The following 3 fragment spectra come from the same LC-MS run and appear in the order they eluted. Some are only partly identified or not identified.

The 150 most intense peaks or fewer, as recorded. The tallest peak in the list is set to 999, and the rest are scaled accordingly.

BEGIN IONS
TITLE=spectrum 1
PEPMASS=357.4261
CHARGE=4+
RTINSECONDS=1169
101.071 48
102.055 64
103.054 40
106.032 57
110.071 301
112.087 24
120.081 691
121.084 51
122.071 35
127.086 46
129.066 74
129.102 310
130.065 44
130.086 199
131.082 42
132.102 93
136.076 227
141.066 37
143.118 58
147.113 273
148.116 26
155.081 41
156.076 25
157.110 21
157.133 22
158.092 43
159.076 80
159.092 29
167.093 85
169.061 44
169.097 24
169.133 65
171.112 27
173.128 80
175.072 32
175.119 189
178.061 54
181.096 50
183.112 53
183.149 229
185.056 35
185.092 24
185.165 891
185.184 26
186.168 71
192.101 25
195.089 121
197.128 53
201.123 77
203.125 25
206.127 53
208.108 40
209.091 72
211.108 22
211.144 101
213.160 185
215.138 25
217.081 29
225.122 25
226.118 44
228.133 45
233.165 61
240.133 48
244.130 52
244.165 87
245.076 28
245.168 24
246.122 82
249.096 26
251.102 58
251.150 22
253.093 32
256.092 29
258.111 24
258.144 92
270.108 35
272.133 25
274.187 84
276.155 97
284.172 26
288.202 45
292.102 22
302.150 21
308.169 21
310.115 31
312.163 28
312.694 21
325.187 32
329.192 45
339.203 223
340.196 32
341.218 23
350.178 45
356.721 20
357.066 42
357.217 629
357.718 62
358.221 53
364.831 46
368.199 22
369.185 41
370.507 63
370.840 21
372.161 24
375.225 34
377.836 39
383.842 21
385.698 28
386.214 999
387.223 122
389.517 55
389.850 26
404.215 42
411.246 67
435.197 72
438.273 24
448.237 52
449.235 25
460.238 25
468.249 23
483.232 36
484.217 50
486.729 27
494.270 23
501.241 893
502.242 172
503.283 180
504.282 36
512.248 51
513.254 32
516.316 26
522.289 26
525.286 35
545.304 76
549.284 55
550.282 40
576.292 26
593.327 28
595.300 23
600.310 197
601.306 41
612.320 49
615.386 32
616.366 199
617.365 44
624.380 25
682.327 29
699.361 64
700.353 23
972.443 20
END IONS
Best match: unidentified

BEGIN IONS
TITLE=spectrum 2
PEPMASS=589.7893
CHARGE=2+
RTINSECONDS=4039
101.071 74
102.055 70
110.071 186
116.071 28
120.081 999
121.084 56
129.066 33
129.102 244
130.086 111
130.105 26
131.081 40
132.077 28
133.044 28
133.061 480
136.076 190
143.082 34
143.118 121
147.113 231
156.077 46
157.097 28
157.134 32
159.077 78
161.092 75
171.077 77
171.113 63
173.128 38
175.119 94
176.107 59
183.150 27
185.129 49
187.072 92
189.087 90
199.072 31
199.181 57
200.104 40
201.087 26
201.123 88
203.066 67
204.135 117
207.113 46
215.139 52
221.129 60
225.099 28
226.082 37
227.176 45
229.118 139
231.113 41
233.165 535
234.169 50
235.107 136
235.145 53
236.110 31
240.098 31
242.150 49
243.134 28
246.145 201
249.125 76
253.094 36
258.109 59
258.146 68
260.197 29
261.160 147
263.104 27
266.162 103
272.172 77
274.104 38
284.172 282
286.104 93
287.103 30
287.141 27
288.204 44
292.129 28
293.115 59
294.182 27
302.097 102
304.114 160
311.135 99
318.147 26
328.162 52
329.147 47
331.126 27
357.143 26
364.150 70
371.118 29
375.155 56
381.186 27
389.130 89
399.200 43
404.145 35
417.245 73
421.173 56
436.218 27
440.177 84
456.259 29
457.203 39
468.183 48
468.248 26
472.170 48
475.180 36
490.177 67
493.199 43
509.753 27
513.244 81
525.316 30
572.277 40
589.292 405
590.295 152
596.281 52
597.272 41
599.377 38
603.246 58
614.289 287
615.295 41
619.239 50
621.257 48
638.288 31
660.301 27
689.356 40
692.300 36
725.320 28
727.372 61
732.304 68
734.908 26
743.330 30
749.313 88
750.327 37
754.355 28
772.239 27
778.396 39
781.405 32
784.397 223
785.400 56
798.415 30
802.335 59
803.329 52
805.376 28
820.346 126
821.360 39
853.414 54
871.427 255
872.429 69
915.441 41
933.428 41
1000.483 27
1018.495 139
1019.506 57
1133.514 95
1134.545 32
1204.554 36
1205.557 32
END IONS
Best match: not identified

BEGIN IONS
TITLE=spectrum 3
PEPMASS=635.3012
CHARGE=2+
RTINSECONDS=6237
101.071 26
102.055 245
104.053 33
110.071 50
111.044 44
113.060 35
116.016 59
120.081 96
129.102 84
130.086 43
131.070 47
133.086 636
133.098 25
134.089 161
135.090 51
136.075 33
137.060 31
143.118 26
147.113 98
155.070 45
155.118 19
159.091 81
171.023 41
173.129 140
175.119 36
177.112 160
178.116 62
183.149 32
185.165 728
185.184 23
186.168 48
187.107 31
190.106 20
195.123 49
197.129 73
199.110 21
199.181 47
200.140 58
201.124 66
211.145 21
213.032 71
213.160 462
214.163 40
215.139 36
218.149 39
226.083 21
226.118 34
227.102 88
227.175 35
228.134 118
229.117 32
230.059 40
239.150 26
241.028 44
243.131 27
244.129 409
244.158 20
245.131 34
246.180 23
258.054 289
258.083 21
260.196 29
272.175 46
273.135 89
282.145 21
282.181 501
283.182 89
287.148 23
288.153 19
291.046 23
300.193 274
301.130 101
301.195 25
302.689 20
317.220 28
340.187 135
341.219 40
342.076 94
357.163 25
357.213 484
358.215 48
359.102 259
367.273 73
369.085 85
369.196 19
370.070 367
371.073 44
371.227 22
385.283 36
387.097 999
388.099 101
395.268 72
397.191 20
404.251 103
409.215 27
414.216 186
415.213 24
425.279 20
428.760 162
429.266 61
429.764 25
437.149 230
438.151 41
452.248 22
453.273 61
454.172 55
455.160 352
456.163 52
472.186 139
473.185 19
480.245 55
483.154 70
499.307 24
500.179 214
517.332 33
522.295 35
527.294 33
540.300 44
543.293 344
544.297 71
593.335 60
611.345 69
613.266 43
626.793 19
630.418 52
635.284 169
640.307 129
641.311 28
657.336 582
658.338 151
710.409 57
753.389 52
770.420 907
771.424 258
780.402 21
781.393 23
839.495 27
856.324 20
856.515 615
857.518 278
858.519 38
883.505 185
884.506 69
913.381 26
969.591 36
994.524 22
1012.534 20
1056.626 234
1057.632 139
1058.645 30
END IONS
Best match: unassigned
Some peaks fit a peptide that may have been co-isolated: LVSIPELLSAVK, 2+, precursor 634.90. Ions: y1 147.113, b2 213.160, y2 246.180, b3 300.193, y3 317.220, y4 404.251, y5 517.332, y6 630.418, y8 856.515, y10 1056.626

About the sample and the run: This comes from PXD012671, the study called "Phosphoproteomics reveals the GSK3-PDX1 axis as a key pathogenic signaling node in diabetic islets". Species listed for the study: Homo sapiens and Mus musculus. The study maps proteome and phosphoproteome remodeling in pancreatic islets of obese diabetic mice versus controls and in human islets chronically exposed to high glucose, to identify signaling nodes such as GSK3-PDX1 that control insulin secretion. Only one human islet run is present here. Sample conditions: material: pancreatic islets. Peptides were generated by digestion with trypsin. Spectra were recorded on Q Exactive using HCD fragmentation.